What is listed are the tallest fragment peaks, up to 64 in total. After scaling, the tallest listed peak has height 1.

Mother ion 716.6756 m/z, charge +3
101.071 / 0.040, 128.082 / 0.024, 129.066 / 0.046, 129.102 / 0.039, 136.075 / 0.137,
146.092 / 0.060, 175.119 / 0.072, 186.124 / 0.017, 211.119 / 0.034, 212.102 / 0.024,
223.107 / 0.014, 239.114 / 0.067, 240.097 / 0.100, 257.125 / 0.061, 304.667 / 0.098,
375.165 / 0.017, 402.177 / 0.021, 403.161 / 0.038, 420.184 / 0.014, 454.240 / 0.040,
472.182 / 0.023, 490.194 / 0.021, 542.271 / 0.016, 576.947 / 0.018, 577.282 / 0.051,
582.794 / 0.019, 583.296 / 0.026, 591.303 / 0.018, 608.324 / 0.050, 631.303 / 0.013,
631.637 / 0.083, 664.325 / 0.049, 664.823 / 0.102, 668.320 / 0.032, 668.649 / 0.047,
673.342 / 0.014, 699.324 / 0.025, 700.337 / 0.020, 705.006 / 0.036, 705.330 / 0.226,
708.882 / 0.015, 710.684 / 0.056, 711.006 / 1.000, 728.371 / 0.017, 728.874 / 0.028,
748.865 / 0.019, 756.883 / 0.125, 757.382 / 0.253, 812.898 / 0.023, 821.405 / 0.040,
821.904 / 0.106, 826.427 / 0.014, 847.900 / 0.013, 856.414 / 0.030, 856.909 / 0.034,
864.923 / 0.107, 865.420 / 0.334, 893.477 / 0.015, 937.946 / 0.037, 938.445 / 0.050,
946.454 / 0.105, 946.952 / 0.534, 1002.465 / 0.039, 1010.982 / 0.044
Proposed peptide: QQYSEGKYQEALDNYRR, 99%
PTMs: none; Molecular formula: C92H138N28O32; Precursor mass error: +0.8 ppm; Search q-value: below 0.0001; Protein match: Type II and III secretion system protein (Amuc_1638, B2UM14); Precursor neutral mass: 2147.005 Da; Residues the ladder does not order: Q9-E10, A11-D13, N14-R16
Assignments: a1 (101.071), immonium Y (136.075), y1 (175.119), int GK (186.124), b2-H2O (239.114), b2-NH3 (240.097), b2 (257.125), y4²⁺ (304.667), b3-H2O (402.177), b3-NH3 (403.161), b3 (420.184), y7²⁺ (454.240), b4-NH3 (490.194), y14³⁺ (576.947), y9²⁺ (582.794), y9²⁺ iso1 (583.296), y4-NH3 (591.303), y4 (608.324), y15³⁺ (631.303), y10²⁺ (664.325), parent-NH3³⁺ (711.006), y11²⁺ (728.371), y11²⁺ iso1 (728.874), y12²⁺ (756.883), y13-NH3²⁺ (812.898), y13²⁺ (821.405), y14-NH3²⁺ (856.414), y14-NH3²⁺ iso1 (856.909), y14²⁺ (864.923), y15-NH3²⁺ (937.946), y15-NH3²⁺ iso1 (938.445), y15²⁺ (946.454)

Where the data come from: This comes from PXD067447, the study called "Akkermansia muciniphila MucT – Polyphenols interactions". The sample material stems from Akkermansia muciniphila ATCC BAA-835. Sample details: strain: MucT (ATCC BAA-835); material: cells; medium: basal medium; treatment: vehicle control; time: 21 h. Enzyme used for proteolysis: trypsin. Fragmentation was carried out by HCD, with Orbitrap Exploris 480 as the instrument.